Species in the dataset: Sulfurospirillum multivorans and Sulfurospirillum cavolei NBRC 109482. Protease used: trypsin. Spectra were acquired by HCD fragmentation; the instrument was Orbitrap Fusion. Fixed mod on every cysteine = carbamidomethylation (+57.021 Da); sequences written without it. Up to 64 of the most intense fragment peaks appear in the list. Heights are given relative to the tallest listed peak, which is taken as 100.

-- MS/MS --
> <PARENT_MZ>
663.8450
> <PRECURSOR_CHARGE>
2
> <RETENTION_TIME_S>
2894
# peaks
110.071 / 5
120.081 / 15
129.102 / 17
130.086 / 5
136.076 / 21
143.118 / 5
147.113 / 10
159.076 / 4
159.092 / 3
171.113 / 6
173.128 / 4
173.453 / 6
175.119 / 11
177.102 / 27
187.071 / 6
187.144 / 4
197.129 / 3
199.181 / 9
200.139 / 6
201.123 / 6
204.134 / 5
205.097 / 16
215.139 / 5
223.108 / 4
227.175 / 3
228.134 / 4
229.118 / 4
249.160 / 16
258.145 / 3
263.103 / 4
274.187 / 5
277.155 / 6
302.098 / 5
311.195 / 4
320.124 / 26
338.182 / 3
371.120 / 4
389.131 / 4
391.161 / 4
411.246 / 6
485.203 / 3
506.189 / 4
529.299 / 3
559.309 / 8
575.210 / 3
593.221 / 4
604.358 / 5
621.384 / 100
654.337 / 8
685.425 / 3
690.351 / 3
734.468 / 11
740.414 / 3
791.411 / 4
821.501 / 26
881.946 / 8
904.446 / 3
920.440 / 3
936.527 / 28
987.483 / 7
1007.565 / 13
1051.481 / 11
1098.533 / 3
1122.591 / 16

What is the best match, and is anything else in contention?
GFDADSIPLHVR, 0.99

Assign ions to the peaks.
{"H immonium": 110.071, "F immonium": 120.081, "int. DA-CO": 159.076, "int. SI-CO": 173.128, "y1+": 175.119, "a2+": 177.102, "int. DA": 187.071, "int. SI": 201.123, "b2+": 205.097, "int. FD": 263.103, "y2+": 274.187, "int. DAD": 302.098, "b3+": 320.124, "int. DADS": 389.131, "b4+": 391.161, "y3+": 411.246, "b5+": 506.189, "b6-H2O+": 575.210, "b6+": 593.221, "y5-NH3+": 604.358, "y5+": 621.384, "y6+": 734.468, "y7+": 821.501, "y8+": 936.527, "y9+": 1007.565, "y10+": 1122.591}

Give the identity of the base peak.
The ion observed at m/z 621.384 is y5+. It represents the last 5 residues (PLHVR), charge 1+.

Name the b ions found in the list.
b2, b3, b4, b5 and b6.